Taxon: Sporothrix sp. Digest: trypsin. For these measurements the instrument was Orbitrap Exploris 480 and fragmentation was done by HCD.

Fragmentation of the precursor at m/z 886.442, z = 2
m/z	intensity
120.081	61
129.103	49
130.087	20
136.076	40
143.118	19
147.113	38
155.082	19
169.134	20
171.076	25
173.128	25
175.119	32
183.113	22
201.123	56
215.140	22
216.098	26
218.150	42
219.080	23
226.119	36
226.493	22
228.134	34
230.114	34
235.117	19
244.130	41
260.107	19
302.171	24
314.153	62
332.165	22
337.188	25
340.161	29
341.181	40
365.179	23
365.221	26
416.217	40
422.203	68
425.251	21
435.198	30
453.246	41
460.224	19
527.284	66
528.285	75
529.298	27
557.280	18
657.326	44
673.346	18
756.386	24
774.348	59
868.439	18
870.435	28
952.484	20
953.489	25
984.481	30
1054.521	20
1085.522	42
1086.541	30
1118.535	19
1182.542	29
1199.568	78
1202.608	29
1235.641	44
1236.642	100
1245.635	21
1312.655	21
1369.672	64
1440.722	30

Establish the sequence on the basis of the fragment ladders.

The precursor ion at m/z 886.442 carries charge 2+, so its neutral mass is 1770.869 Da.

For the y series, read from the C-terminus and start from water plus a proton (19.018):
y1 147.113: +128.095 = K
y2 218.150: +71.037 = A
y3 365.221: +147.071 = F
y4 528.285: +163.064 = Y
y6 756.386: +228.101 = tentatively D + L/I, or E + V, or M + P, or N + N, order unknown
y7 870.435: +114.049 = N
y8 984.481: +114.046 = N
y9 1085.522: +101.041 = T
y10 1199.568: +114.046 = N
y11 1312.655: +113.087 = L/I
y12 1369.672: +57.017 = G
y13 1440.722: +71.050 = A
Last y ion to whole peptide (MH+): 331.15 = unidentified residues

b ladder, starting at 1.007 for a proton, read from the N-terminus:
b2 201.123: +200.116 = tentatively L/I + S, or T + V, order unknown
b3 332.165: +131.042 = M
b 460.224: +128.059 = tentatively Q, or A + G, order unknown

Putting the steps together: [gap 200.116]MAGLNTNN[gap 228.101]YFAK. This is not a full sequence. L = Leu or Ile.

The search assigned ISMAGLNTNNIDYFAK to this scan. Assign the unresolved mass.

200.116 = IS (calculated 200.116)
228.101 = ID (calculated 228.111)
Its calculated mass is 1770.861 Da, and the precursor gives 1770.869.

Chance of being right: 99%
Annotated peaks: 120.081: Imm-F | 129.103: y1-H2O+ | 130.087: y1-NH3+ | 136.076: Imm-Y | 147.113: y1+ | 173.128: a2+ | 183.113: b2-H2O+ | 201.123: b2+ | 218.150: y2+ | 260.107: internal MAG | 314.153: b3-H2O+ | 332.165: b3+ | 365.221: y3+ | 460.224: b5+ | 528.285: y4+ | 756.386: y6+ | 870.435: y7+ | 984.481: y8+ | 1085.522: y9+ | 1182.542: y10-NH3+ | 1199.568: y10+ | 1312.655: y11+ | 1369.672: y12+ | 1440.722: y13+